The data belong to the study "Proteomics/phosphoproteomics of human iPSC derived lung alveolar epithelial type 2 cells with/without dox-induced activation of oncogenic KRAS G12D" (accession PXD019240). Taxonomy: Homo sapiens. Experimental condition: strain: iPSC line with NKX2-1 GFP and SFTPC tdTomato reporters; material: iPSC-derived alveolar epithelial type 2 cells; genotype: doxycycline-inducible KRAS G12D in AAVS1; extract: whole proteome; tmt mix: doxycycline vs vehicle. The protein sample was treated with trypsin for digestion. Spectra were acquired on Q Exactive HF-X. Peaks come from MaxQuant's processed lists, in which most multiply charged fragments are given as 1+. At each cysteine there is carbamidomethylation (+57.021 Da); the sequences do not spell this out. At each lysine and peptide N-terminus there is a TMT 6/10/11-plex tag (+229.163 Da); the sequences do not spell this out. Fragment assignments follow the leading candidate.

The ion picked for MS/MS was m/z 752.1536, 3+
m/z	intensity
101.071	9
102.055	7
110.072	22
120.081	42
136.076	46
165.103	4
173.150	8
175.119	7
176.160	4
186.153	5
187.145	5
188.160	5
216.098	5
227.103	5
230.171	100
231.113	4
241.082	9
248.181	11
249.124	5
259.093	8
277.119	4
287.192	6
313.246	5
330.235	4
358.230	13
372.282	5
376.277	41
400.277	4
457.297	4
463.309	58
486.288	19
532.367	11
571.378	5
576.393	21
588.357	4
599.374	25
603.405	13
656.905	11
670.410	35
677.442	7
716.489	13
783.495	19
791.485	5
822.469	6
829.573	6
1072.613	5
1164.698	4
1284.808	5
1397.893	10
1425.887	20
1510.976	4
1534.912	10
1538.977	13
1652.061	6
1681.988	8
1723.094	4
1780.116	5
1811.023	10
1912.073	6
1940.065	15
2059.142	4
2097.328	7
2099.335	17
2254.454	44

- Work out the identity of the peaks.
  376.277 y1, 532.367 y3, 603.405 y4, 716.489 y5, 829.573 y6, 287.192 b1, 400.277 b2, 457.297 b3, 656.905 b9(2+), 1425.887 b10, 1538.977 b11, 1652.061 b12, 1723.094 b13, 1780.116 b14, 372.282 a2, 1397.893 a10, 1510.976 a11, 2254.454 precursor, 102.055 imm(E), 230.171 tag ion

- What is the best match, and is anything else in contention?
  {"GLGAEIAKNLILAGVK": 0.99}

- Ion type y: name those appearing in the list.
  y1, y3, y4, y5 and y6.

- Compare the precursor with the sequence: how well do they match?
  Taking 752.1537 as the calculated m/z, the error equals -0.1 ppm.

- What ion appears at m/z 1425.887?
  The signal at m/z 1425.887 corresponds to b10, namely the first 10 residues (GLGAEIAKNL), charge 1+.

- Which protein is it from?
  SUMO-activating enzyme subunit 1 (SAE1, Q9UBE0), residues 46 to 61.